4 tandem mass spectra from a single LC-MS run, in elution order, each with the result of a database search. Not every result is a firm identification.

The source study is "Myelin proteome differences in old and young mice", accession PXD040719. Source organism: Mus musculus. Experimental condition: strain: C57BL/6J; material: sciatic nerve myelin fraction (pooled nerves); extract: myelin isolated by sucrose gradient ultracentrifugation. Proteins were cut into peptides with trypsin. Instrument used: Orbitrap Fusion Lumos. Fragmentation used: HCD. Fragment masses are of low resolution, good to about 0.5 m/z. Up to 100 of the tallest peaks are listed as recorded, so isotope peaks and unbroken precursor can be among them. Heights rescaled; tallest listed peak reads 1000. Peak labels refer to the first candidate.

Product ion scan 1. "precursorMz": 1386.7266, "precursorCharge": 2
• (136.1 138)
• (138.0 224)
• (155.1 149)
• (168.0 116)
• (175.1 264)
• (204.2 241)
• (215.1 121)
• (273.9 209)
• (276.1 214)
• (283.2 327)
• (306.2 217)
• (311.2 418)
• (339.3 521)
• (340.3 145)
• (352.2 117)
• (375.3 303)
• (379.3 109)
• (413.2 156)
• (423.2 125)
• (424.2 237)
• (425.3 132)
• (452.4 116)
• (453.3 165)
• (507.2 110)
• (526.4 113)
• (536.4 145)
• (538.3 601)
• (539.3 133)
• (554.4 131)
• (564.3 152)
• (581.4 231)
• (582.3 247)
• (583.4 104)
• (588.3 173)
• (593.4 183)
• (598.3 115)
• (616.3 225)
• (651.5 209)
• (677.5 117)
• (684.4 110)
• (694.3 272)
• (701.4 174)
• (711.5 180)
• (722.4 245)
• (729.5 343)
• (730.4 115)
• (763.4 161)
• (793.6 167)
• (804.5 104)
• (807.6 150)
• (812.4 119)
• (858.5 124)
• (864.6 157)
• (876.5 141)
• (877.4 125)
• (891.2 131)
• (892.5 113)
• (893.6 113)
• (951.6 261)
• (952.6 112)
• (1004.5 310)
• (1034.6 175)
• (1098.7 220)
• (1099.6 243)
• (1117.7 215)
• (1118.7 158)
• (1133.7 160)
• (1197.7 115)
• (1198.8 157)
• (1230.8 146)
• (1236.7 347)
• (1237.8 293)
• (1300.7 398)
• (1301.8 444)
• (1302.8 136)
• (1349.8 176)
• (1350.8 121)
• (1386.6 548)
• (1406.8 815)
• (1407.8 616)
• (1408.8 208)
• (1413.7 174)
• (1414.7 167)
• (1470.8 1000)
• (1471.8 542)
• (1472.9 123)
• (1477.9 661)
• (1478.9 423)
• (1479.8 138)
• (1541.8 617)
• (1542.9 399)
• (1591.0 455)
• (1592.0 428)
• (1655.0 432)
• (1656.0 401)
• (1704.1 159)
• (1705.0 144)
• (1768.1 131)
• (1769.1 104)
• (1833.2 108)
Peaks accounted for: 175.1 [y1] | 375.3 [y3] | 538.3 [y4] | 651.5 [y5] | 722.4 [y6] | 793.6 [y7] | 864.6 [y8] | 951.6 [y9] | 1098.7 [y10] | 1197.7 [y11] | 1300.7 [y12] | 1413.7 [y13] | 1470.8 [y14] | 1541.8 [y15] | 1655.0 [y16] | 1768.1 [y17] | 311.2 [b2] | 424.2 [b3] | 582.3 [b5] | 729.5 [b6] | 876.5 [b7] | 1004.5 [b8] | 1117.7 [b9] | 1230.8 [b10] | 1301.8 [b11] | 507.2 [b4-18] | 564.3 [b5-18] | 858.5 [b7-18] | 1099.6 [b9-18] | 283.2 [a2] | 554.4 [a5] | 701.4 [a6] | 136.1 [Y immonium] | 539.3 [y4 isotope] | 583.4 [b5 isotope] | 730.4 [b6 isotope] | 952.6 [y9 isotope] | 1118.7 [b9 isotope] | 1302.8 [b11 isotope] | 1414.7 [y13 isotope] | 1542.9 [y15 isotope] | 1656.0 [y16 isotope] | 1769.1 [y17 isotope]
Proposed peptides:
#1 FYITGFFQILAGLCVM(ox)SAAAIYTVR via the M+1 peak (prob. 99%)
Matched intensity: 46%
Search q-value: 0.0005
Organism: Mus musculus

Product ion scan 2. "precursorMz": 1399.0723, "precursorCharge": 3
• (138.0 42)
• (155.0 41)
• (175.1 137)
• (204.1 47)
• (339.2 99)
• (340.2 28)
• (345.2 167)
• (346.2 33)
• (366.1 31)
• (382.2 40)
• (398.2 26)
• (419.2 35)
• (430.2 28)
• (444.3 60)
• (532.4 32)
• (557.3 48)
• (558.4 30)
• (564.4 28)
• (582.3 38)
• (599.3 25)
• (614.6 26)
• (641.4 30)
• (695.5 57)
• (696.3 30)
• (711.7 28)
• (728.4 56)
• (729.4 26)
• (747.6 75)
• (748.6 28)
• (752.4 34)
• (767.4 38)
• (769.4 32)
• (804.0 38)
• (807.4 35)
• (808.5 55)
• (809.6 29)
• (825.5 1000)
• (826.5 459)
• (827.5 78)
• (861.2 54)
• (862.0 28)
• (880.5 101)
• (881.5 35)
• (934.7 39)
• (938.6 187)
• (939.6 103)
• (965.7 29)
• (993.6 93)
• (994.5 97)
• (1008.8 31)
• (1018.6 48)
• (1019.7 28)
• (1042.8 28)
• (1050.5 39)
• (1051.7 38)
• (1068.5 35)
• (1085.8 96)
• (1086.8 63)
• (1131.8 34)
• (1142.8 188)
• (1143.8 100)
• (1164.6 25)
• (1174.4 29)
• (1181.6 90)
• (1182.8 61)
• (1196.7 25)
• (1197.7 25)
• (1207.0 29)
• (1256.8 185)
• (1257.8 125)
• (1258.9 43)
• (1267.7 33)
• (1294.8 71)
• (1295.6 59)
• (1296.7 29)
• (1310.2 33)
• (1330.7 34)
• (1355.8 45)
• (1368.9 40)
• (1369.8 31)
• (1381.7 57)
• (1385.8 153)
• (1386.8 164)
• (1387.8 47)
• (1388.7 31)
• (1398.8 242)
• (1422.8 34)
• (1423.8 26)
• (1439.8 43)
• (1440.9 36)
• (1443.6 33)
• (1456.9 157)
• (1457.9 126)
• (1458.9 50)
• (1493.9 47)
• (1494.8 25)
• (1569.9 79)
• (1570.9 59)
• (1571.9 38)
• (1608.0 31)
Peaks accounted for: 175.1 [y1] | 345.2 [y3] | 728.4 [y7] | 825.5 [y8] | 938.6 [y9] | 1085.8 [y10] | 1142.8 [y11] | 1256.8 [y12] | 1385.8 [y13] | 1456.9 [y14] | 1569.9 [y15] | 532.4 [b5] | 695.5 [b6] | 752.4 [b7] | 880.5 [b8] | 993.6 [b9] | 1050.5 [b10] | 1181.6 [b11] | 1294.8 [b12] | 1422.8 [b13] | 1493.9 [b14] | 808.5 [y8-17] | 1439.8 [y14-17] | 696.3 [b6 isotope] | 729.4 [y7 isotope] | 809.6 [y8-17 isotope] | 826.5 [y8 isotope] | 881.5 [b8 isotope] | 939.6 [y9 isotope] | 1086.8 [y10 isotope] | 1143.8 [y11 isotope] | 1182.8 [b11 isotope] | 1257.8 [y12 isotope] | 1295.6 [b12 isotope] | 1423.8 [b13 isotope] | 1440.9 [y14-17 isotope] | 1457.9 [y14 isotope] | 1494.8 [b14 isotope] | 1570.9 [y15 isotope]
Proposed peptides:
#1 LISM(ox)AYGQIGMIQALGGFFSYFVILAENGFLPGNLVGIR via the M+2 peak (prob. 80%)
#2 LISM(ox)AYGQIGMIQALGGFFSYFVILAEN(deam)GFLPGNLVGIR via the M+1 peak (prob. 20%)
Deamidation and a 13C precursor both add about 1 Da.
Organism: Mus musculus

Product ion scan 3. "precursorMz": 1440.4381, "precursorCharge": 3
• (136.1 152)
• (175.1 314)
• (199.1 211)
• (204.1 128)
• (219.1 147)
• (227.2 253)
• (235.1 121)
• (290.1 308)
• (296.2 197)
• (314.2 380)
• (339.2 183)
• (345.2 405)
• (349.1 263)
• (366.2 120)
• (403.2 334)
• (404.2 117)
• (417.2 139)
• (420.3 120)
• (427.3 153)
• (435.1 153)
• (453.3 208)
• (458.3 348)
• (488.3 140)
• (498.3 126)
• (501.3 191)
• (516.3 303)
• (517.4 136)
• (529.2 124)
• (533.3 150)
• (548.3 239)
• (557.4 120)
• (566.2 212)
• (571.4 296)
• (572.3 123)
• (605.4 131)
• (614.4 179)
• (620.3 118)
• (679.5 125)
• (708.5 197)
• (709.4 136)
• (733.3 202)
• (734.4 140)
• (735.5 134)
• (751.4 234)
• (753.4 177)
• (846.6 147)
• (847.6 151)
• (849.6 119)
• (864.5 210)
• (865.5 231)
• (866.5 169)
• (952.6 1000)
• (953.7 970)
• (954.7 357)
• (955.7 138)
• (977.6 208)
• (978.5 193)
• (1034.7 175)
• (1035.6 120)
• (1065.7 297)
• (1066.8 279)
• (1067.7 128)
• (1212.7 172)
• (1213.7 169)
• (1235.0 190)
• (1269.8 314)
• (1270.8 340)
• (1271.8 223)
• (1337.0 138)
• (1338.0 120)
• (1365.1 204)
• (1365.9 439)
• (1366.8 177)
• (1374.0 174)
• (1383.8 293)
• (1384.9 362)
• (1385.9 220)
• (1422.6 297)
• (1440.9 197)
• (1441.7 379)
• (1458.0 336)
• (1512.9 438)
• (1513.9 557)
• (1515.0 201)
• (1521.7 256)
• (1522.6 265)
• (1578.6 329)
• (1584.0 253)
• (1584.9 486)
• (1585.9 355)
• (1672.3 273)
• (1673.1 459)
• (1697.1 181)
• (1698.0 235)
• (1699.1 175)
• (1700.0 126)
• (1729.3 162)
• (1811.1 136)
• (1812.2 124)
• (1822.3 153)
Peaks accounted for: 175.1 [y1] | 345.2 [y3] | 458.3 [y4] | 571.4 [y5] | 708.5 [y6] | 952.6 [y8] | 1065.7 [y9] | 1212.7 [y10] | 1269.8 [y11] | 1384.9 [y12] | 1513.9 [y13] | 1584.9 [y14] | 1698.0 [y15] | 849.6 [y15^2+] | 1811.1 [y16] | 1235.0 [y21^2+] | 1337.0 [y23^2+] | 1521.7 [y27^2+] | 227.2 [b2] | 314.2 [b3] | 516.3 [b5] | 864.5 [b8] | 977.6 [b9] | 1034.7 [b10] | 296.2 [b3-18] | 427.3 [b4-18] | 498.3 [b5-18] | 488.3 [a5] | 1365.1 [y24^2+ or y37^3+] | 136.1 [Y immonium] | 517.4 [b5 isotope] | 572.3 [y5 isotope] | 1035.6 [b10 isotope] | 1385.9 [y12 isotope] | 1515.0 [y13 isotope] | 1585.9 [y14 isotope] | 1699.1 [y15 isotope] | 1812.2 [y16 isotope]
Proposed peptides:
#1 LISMAYGQIGMIQALGGFFTYFVILAEN(deam)GFLPFHLLGIR (prob. 80%)
#2 none of these (prob. 20%)

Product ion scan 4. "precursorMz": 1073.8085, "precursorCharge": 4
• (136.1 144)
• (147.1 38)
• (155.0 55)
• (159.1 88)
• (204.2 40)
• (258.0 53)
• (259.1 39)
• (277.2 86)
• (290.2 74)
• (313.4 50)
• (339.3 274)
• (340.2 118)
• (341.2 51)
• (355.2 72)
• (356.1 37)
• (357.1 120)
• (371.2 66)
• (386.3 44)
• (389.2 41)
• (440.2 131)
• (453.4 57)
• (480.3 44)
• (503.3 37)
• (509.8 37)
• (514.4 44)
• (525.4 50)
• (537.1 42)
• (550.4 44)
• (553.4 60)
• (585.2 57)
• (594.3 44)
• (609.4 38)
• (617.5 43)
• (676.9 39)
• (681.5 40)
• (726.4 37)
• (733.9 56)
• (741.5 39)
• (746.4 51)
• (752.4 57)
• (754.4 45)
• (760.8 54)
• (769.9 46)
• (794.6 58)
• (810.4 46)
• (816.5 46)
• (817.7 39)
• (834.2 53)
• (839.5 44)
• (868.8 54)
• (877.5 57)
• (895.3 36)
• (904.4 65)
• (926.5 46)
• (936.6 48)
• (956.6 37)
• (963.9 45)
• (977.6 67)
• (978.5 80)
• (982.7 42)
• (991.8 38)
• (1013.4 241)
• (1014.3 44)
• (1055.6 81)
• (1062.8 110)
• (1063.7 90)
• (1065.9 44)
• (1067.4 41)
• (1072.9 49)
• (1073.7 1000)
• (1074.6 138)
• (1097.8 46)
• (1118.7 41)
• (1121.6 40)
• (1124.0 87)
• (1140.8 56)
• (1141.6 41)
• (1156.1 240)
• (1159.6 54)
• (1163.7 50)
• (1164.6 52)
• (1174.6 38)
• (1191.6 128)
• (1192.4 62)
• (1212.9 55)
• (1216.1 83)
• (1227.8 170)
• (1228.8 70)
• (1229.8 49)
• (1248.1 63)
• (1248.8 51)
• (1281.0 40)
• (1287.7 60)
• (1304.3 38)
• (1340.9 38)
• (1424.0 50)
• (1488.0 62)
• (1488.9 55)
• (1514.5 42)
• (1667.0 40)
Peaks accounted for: 147.1 [y1] | 839.5 [y6] | 1140.8 [y9] | 1227.8 [y10] | 1340.9 [y11] | 1488.0 [y12] | 977.6 [y16^2+] | 1013.4 [y17^2+] | 1062.8 [y18^2+] | 1156.1 [y19^2+] | 1191.6 [y20^2+] | 1248.1 [y21^2+] | 1304.3 [y22^2+] | 1124.0 [y29^3+] | 277.2 [b2] | 440.2 [b3] | 553.4 [b4] | 1067.4 [b9] | 1287.7 [b11] | 136.1 [Y immonium] | 159.1 [W immonium] | 1141.6 [y9 isotope] | 1228.8 [y10 isotope] | 1488.9 [y12 isotope]
Proposed peptides:
#1 LYYLLQEGSYGYSFILAWVAFAFTFISGLMYM(ox)ILRK via the M+1 peak (prob. 95%)
Matched intensity: 29%
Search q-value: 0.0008